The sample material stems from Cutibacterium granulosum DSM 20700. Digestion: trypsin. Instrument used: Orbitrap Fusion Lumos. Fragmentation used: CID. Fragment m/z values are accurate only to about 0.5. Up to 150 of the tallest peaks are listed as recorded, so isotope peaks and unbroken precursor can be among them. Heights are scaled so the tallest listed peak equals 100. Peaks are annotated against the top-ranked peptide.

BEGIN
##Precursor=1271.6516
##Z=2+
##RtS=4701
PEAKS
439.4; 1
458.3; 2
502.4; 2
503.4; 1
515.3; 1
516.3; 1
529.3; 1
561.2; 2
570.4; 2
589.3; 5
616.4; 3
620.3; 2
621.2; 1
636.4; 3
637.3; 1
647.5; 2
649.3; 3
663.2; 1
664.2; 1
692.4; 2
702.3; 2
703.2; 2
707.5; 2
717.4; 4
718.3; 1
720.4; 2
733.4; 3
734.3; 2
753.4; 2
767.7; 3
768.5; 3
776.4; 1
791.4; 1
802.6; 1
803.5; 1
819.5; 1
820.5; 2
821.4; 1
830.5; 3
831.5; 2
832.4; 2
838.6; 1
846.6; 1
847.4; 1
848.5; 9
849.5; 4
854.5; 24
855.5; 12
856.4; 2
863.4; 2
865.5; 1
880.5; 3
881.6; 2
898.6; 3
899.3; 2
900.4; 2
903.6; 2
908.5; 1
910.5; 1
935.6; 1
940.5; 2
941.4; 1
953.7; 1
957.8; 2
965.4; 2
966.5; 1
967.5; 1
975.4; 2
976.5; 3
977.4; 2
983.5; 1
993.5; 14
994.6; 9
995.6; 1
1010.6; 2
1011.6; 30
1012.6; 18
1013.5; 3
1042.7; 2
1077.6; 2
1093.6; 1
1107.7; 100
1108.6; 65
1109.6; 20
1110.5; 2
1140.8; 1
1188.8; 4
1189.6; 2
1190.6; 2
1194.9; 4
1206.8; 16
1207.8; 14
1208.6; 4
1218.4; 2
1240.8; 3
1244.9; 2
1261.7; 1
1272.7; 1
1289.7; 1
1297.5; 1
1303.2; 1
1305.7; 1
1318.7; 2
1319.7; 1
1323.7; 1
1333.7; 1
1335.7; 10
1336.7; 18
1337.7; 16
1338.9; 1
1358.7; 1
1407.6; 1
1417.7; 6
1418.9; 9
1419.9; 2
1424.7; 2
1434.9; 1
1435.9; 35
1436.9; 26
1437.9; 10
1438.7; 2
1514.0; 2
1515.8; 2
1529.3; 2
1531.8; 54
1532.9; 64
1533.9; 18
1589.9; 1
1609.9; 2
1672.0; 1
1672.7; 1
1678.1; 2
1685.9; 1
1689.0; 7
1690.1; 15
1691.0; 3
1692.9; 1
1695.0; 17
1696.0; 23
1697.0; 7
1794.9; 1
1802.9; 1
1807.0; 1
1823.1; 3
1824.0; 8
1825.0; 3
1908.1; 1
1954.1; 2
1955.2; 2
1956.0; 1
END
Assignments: 1107.7 [y10], 1532.9 [b14], 1531.8 [y14], 1435.9 [b13], 1011.6 [b9], 1436.9 [b13 iso1], 854.5 [y7], 1012.6 [b9 iso1], 1336.7 [b12], 1533.9 [b14 iso1], 1695.0 [y15], 1337.7 [b12 iso1], 1206.8 [y11], 993.5 [b9-H2O or y9-NH3], 855.5 [y7 iso1], 1335.7 [y12], 848.5 [b8], 1418.9 [b13-NH3], 1689.0 [b16], 589.3 [b6], 1188.8 [y11-H2O], 849.5 [b8 iso1], 1823.1 [y16], 830.5 [b8-H2O], 636.4 [y5], 1954.1 [y17], 820.5 [a8], 1010.6 [y9], 720.4 [b7], 1419.9 [b13-NH3 iso1], 1955.2 [y17 iso1], 637.3 [y5 iso1]
Best candidate: AGLFLSMQYPVEVPGVSMSNFLR
Probability correct: 0.99
Intensity explained: 59%
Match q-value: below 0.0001
Protein: Cysteine desulfurase (sufC, U1FFP1)
Taxon: Cutibacterium granulosum
Order not fixed by the main ion series: A1-S6, P10-V11, G15-V16, S17-M18, S19-R23